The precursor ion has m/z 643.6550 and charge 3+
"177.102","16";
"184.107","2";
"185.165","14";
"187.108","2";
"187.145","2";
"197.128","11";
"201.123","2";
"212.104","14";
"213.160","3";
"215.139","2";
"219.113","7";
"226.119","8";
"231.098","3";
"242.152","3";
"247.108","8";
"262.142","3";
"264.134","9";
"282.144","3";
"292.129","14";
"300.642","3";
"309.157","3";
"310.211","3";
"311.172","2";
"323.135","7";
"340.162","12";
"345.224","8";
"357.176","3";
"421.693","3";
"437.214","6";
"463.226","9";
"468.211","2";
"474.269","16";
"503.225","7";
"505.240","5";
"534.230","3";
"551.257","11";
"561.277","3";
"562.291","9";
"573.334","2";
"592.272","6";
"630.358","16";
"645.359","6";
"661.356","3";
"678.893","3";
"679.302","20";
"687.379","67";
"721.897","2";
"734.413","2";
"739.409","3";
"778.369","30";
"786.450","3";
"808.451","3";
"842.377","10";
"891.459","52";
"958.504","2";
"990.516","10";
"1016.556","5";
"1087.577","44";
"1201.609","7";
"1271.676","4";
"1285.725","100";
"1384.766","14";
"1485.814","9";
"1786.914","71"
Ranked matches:
1. [Carbamidomethyl]-FSPNPQNPVIVSSGWDK | 75%
Precursor neutral mass: 1927.943 Da
Annotation:
m/z 177.10: a1
m/z 262.14: y2
m/z 264.13: a2
m/z 292.13: b2
m/z 309.16: int(PNP)
m/z 310.21: int(PVI)
m/z 311.17: int(NPV)
m/z 340.16: int(NPQ)
m/z 437.21: int(PNPQ)
m/z 503.23: b4
m/z 505.24: y4
m/z 551.26: int(PNPQN)
m/z 592.27: y5
m/z 679.30: y6
m/z 778.37: y7
m/z 842.38: b7
m/z 891.46: y8
m/z 990.52: y9
m/z 1087.58: y10
m/z 1201.61: y11

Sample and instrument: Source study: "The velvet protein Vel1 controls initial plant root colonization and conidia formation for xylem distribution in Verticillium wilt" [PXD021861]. Species sampled: Verticillium dahliae JR2. Recorded for this sample: strain: JR2; material: mycelium; medium: potato dextrose medium; time: 72 h growth; extract: GFP-Trap affinity pull-down. enzyme=trypsin. Acquired on Q Exactive HF. Peaks come from MaxQuant's processed lists, in which most multiply charged fragments are given as 1+.